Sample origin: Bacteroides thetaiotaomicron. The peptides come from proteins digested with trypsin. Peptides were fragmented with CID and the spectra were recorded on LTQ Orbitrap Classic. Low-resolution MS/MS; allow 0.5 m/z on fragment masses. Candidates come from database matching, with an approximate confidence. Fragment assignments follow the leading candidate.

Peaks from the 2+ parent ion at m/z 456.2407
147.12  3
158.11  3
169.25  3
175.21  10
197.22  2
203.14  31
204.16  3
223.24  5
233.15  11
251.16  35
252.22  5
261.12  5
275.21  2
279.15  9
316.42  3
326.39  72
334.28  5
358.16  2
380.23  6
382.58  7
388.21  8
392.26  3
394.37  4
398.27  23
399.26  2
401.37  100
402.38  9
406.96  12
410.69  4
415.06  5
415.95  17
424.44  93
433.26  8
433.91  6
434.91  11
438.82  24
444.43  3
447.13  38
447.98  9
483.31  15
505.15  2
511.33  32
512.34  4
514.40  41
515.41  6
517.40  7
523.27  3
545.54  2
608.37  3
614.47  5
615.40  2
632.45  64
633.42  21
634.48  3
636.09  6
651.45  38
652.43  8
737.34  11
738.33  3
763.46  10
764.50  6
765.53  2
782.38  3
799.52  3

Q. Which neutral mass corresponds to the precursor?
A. Computed: 910.467 Da. Method: (m/z − 1.00728) × 2.

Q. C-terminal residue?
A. R, arginine.

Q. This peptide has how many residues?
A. The peptide has 7 residues.

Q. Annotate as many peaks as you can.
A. {"175.21": "y1", "401.37": "y3", "514.40": "y4", "651.45": "y5", "326.39": "y5²⁺", "261.12": "b2", "398.27": "b3", "511.33": "b4", "608.37": "b5", "737.34": "b6", "380.23": "b3-H2O", "233.15": "a2", "483.31": "a4", "447.13": "parent-H2O²⁺", "399.26": "b3 isotope", "402.38": "y3 isotope", "512.34": "b4 isotope", "515.41": "y4 isotope", "652.43": "y5 isotope", "738.33": "b6 isotope"}

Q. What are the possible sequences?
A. M[Oxidation]LHIPER - 99%

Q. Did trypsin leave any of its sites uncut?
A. Missed sites: 0.

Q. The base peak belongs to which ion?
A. The peak at m/z 401.37 is assigned to y3, which represents the last 3 residues (PER), charge 1+.

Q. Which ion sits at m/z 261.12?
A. The ion observed at m/z 261.12 is b2. It represents the first 2 residues (ML), charge 1+.

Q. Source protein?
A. Small ribosomal subunit protein uS4 (rpsD, Q8A4A1), residues 177 to 183.